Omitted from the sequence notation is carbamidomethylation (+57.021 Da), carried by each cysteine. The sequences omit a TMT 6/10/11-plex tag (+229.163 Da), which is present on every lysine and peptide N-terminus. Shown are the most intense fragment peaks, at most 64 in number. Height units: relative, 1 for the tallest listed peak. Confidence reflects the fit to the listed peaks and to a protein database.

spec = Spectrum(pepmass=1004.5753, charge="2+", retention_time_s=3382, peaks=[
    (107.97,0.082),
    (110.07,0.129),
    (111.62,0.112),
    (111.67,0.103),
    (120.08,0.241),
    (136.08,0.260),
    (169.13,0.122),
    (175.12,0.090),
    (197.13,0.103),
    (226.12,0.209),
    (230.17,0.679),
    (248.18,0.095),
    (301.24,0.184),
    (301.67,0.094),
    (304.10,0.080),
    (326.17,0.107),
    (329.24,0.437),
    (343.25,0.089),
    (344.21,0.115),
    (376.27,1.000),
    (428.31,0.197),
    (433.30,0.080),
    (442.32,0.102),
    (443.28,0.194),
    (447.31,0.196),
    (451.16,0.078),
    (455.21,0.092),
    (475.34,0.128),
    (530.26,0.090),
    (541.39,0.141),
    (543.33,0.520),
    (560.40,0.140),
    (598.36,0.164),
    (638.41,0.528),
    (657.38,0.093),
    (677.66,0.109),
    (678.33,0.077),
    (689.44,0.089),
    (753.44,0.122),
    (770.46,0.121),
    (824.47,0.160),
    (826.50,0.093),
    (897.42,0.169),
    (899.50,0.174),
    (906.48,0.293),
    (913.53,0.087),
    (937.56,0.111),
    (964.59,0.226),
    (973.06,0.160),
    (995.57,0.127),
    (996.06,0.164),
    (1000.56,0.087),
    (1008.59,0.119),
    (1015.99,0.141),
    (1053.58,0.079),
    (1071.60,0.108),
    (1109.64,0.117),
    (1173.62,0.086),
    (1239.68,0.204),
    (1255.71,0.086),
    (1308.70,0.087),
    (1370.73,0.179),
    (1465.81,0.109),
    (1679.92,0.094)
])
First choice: VVDNLETALADYVK
Est. probability: 0.99
Competing matches: nothing close
Modifications: only the fixed ones; Formula: C85[13C]8H152N18[15N]2O28; Calculated mass: 2007.1294 Da; Mass error: +3.3 ppm; Share of listed intensity explained: 55%; Backbone bonds with an ion: 13 of 13; Protein match: tRNA (cytidine/uridine-2'-O-)-methyltransferase TrmJ (trmJ, A0A6P1ZGV2); Organism: Oceanidesulfovibrio marinus; Residues the ladder does not order: none
Peak labels:
ion	m/z
immonium Y	136.08
cleaved tag	230.17
a1	301.24
b1	329.24
y1	376.27
b2	428.31
y2	475.34
b3	543.33
y3	638.41
b4	657.38
y4	753.44
b5	770.46
y5	824.47
b6	899.50
y6	937.56
precursor-H2O++	995.57
precursor-NH3++	996.06
b7	1000.56
y7	1008.59
b8-H2O	1053.58
b8	1071.60
y8	1109.64
b10	1255.71
b11	1370.73
y11	1465.81
y13	1679.92
Probably co-isolated: NVPNLLETEPQLYVEMSHELAK (3+, m/z 1004.88): b2 443.28, y2 447.31, y3 560.40, y4 689.44, y5 826.50, y6 913.53, y8 1173.62, b9 1239.68

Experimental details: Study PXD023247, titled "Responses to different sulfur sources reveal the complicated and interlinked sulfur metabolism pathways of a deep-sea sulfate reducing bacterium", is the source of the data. Biological source: Oceanidesulfovibrio marinus. The sample: run type: fraction series; strain: CS1; material: cells. The protease used was trypsin. These are HCD spectra acquired on Q Exactive Plus.